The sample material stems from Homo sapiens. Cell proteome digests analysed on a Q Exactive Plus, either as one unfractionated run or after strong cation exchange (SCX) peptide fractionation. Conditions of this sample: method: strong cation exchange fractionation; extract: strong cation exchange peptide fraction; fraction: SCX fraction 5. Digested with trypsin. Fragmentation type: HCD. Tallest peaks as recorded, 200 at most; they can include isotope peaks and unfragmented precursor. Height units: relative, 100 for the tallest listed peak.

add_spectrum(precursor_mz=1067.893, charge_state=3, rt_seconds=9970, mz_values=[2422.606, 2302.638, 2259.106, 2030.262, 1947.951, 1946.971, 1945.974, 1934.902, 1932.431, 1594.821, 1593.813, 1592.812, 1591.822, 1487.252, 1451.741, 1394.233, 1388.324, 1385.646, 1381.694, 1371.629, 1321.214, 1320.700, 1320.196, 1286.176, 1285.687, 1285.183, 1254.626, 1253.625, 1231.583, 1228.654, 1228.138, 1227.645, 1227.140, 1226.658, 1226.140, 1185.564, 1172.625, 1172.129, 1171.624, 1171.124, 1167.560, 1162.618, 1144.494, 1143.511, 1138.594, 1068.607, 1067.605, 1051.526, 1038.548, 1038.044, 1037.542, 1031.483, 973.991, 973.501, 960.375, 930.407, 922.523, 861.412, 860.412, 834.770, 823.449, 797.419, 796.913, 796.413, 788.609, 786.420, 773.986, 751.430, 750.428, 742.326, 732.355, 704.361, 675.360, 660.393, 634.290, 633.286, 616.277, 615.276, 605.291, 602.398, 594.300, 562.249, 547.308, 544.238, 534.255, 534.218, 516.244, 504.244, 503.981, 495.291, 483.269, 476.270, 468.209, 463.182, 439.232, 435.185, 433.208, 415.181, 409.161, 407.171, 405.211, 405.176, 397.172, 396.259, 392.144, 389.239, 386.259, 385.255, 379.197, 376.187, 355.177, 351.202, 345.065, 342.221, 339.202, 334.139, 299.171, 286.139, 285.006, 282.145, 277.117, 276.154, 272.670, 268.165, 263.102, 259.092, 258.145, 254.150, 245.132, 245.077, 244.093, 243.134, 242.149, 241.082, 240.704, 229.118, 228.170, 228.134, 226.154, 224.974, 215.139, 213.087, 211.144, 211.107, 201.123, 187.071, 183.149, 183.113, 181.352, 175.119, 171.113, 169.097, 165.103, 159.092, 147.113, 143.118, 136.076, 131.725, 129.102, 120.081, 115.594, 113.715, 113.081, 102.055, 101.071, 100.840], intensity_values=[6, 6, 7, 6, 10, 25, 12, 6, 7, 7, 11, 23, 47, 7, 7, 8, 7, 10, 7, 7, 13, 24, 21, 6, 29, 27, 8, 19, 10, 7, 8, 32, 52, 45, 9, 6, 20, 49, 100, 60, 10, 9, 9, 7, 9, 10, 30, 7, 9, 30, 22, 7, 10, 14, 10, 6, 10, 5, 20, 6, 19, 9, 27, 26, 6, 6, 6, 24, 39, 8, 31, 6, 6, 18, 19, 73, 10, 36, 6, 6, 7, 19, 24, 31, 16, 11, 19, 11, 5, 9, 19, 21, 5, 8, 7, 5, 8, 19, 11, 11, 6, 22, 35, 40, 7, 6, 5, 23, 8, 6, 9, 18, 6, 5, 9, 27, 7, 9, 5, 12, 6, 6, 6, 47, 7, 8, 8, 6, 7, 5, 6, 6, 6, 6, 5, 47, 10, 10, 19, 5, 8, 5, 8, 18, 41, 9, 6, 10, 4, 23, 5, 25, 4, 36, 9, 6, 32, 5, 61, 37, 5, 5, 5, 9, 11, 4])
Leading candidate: EVADFAVQPAVKPWAPLQDSEVYLASLEK with an M+1 precursor - probable, 90%
PTMs: none
Molecular formula: C148H226N34O45
Cleavages seen: 19 of 28
Protein: Coiled-coil domain-containing protein 32 (CCDC32, Q9BV29)
Location: 55-83
Taxon: Homo sapiens
Measured neutral mass: 3200.657 Da (M+1 peak)
Order not shown by the fragments: E1-V2, A3-D4, P9-V11, P13-A15, P16-Q18, S20-E21
Fragment ions: 101.071 imm(Q), 102.055 a1, 120.081 imm(F), 129.102 y1-H2O, 136.076 imm(Y), 143.118 VA-CO internal, 147.113 y1, 159.092 imm(W), 169.097 PA internal, 171.113 VA internal, 183.149 PL-CO internal, 187.071 AD internal, 201.123 a2, 211.107 b2-H2O, 211.144 PL internal, 215.139 LE-CO internal, 226.154 KP internal, 228.134 VQ internal, 228.170 VK internal, 229.118 b2, 242.149 LQ internal, 243.134 LE internal, 244.093 QD internal, 258.145 y2-H2O, 263.102 DF internal, 268.165 PAV internal, 276.154 y2, 282.145 b3-H2O, 286.139 VAD internal, 299.171 AVQ internal, 334.139 ADF internal, 339.202 PLQ internal, 355.177 PWA internal, 389.239 y3, 396.259 PAVK internal, 397.172 b4-H2O, 405.176 ADFA internal, 415.181 b4, 433.208 VADF internal, 476.270 y4, 483.269 KPWA internal, 534.255 a5, 544.238 b5-H2O, 547.308 y5, 562.249 b5, 605.291 a6, 615.276 b6-H2O, 616.277 b6-H2O M+1, 633.286 b6, 634.290 b6 M+1, 660.393 y6, 704.361 a7, 732.355 b7, 796.413 y14++, 796.913 y14++ M+1, 797.419 y14++ M+2, 823.449 y7, 860.412 b8, 861.412 b8 M+1, 922.523 y8, 973.501 y17++, 1037.542 y18++, 1038.044 y18++ M+1, 1038.548 y18++ M+2, 1138.594 y10, 1162.618 y21-NH3++, 1171.124 y21++, 1171.624 y21++ M+1, 1172.129 y21++ M+2, 1172.625 y21++ M+3, 1226.140 y22-H2O++, 1253.625 y11, 1254.626 y11 M+1, 1320.196 y24++, 1320.700 y24++ M+1, 1591.822 y14, 1592.812 y14 M+1, 1593.813 y14 M+2, 1594.821 y14 M+3, 1945.974 y17, 1946.971 y17 M+1